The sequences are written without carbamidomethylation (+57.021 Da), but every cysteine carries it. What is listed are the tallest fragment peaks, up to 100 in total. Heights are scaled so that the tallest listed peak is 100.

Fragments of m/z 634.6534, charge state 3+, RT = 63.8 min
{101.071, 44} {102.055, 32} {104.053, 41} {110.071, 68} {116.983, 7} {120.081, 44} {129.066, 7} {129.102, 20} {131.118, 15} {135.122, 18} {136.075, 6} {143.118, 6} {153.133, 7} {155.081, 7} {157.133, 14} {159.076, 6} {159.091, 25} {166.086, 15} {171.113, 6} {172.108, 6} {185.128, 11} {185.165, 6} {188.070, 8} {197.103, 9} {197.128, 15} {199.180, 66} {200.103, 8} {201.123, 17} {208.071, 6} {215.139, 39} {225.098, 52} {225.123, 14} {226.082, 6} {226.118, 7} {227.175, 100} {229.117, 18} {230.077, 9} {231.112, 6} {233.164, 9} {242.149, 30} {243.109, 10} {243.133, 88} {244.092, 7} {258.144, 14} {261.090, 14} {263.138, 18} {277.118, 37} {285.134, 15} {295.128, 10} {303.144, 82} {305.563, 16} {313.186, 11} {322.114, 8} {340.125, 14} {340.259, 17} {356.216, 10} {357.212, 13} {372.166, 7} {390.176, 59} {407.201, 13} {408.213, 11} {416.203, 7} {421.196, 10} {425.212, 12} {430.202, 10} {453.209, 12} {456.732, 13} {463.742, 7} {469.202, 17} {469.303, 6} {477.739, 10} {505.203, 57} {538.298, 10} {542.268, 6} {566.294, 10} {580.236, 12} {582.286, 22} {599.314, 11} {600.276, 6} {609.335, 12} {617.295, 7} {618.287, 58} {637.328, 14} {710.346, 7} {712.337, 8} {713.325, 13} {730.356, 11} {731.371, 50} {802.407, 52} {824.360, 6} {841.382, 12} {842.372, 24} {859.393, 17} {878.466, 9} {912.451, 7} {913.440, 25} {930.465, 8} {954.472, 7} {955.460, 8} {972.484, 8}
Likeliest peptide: QNKDLMELQALIDSHF (0.99)
Bonds covered: 12 of 15; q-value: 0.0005; Neutral mass: 1900.938 Da; Residues whose order the peaks leave open: Q1-N2, K3-L5
Fragment ions: int LI 227.175; int EL 243.133; y2 303.144; imm H 110.071; int LI-CO 199.180; y3 390.176; y5 618.287; y4 505.203; b2-H2O 225.098; y7 802.407; y6 731.371; imm F 120.081; a1 101.071; imm M 104.053; int EL-CO 215.139; imm E 102.055; int LQ 242.149; y8-NH3 913.440; b7-NH3 842.372; b5-NH3 582.286; int DL 229.117; b7 859.393; b4-NH3 469.202; int DL-CO 201.123; y1 166.086; y2-H2O 285.134; int ME 261.090; int AL-CO 157.133; int DSH 340.125; int EL-H2O 225.123; b6-NH3 713.325; int KDL 357.212; y8-H2O^2 456.732; int IDSH 453.209; b7-H2O 841.382; b5 599.314; b6 730.356; int LQA 313.186; int AL 185.128; b7^2 430.202; b8-H2O^2 477.739; b2 243.109; b7-H2O^2 421.196; y8 930.465; b8 972.484; int QA 200.103; int DSH-H2O 322.114; b6-H2O 712.337; b8-NH3 955.460; b8-H2O 954.472; y8-H2O 912.451; y3-H2O 372.166; b2-NH3 226.082; int QA-CO 172.108; y5-H2O 600.276

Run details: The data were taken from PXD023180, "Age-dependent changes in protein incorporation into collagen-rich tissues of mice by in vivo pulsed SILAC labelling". The sample derives from Mus musculus. Male mice were fed a heavy-lysine SILAC diet for 3-week pulses at different ages (weaning to 7 weeks, with or without a 3-week light chase; 12–15 weeks; 42–45 weeks). The study measured new protein incorporation into cartilage, bone, skin and plasma to follow proteome turnover during skeletal growth and ageing. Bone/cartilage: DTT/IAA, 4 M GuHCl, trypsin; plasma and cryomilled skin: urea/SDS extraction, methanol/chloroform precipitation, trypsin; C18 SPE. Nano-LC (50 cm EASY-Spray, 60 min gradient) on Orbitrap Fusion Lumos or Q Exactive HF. Conditions of this sample: treatment: pulsed SILAC heavy lysine diet. Digestion of the proteins employed trypsin. Fragmentation: HCD.